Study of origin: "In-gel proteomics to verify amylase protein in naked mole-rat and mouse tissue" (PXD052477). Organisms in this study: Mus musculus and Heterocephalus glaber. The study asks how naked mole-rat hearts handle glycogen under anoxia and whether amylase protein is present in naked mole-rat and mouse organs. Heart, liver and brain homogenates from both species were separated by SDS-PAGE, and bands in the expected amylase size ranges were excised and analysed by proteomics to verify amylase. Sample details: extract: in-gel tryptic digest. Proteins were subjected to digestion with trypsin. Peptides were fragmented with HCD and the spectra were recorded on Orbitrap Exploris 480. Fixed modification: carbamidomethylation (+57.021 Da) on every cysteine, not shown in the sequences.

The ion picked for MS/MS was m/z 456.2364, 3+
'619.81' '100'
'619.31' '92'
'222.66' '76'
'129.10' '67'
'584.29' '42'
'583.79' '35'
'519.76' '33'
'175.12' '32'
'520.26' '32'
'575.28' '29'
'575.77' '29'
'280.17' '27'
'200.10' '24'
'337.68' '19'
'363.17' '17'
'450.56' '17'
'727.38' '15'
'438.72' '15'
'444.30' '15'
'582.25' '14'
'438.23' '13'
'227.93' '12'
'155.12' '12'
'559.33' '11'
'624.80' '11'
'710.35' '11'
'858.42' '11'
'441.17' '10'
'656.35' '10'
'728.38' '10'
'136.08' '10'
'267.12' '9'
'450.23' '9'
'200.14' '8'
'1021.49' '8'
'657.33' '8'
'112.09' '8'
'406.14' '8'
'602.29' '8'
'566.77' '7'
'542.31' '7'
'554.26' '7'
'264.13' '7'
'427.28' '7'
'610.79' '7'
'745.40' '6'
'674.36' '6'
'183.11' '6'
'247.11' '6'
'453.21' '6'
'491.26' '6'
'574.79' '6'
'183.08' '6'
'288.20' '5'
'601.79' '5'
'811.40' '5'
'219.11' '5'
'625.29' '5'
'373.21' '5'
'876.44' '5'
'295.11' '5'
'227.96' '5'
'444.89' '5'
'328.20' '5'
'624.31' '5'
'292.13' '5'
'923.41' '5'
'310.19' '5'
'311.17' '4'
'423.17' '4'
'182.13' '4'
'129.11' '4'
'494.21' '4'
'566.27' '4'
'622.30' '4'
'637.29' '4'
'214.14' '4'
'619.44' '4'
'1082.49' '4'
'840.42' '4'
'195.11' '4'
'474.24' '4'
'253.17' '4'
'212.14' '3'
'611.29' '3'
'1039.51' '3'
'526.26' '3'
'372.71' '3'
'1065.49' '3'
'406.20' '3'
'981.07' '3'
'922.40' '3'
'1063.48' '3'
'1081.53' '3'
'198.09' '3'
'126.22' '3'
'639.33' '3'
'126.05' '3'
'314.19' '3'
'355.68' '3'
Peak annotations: y(1) (175.12), y(3) (444.30), y(3)(2+) (222.66), y(4) (559.33), y(4)(2+) (280.17), y(5) (674.36), y(5)(2+) (337.68), y(6) (745.40), y(6)(2+) (373.21), y(7) (876.44), y(7)(2+) (438.72), y(8) (1039.51), y(8)(2+) (520.26), y(9)(2+) (584.29), y(10)(2+) (619.81), b(2) (200.14), b(3) (328.20), b(4) (491.26), b(5) (622.30), b(8) (923.41), y(2)-NH3 (314.19), y(3)-NH3 (427.28), y(3)-NH3(2+) (214.14), y(4)-NH3 (542.31), y(5)-H2O (656.35), y(5)-NH3 (657.33), y(6)-H2O (727.38), y(6)-NH3 (728.38), y(7)-H2O (858.42), y(8)-H2O (1021.49), y(9)-H2O(2+) (575.28), y(9)-NH3(2+) (575.77), y(10)-H2O(2+) (610.79), y(10)-NH3(2+) (611.29), b(2)-H2O (182.13), b(2)-NH3 (183.11), b(3)-H2O (310.19), b(3)-NH3 (311.17), b(4)-NH3 (474.24), p-H2O(3+) (450.23), p-NH3(3+) (450.56), internal-AQ (200.10), internal-QY-CO (264.13), internal-YM-CO (267.12), internal-QY (292.13), internal-YM (295.11), internal-AQY (363.17), internal-QYM (423.17), internal-AQYM (494.21), imm R-NH3 (112.09), imm R (129.11), imm Y (136.08)
Peptide matches:
1. KAQYMAN[+0.9840]DLRR	0.99
Elemental formula: C57H95N19O18S
Mass error: +3.7 ppm
Explained intensity: 60%
Bonds covered: 9 of 10
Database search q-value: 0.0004
Protein: Glutathione S-transferase kappa (Gstk1, A0AAX6RII6)
Protein positions: 62-72
Protein's organism: Heterocephalus glaber
Residues whose order the peaks leave open: L9-R10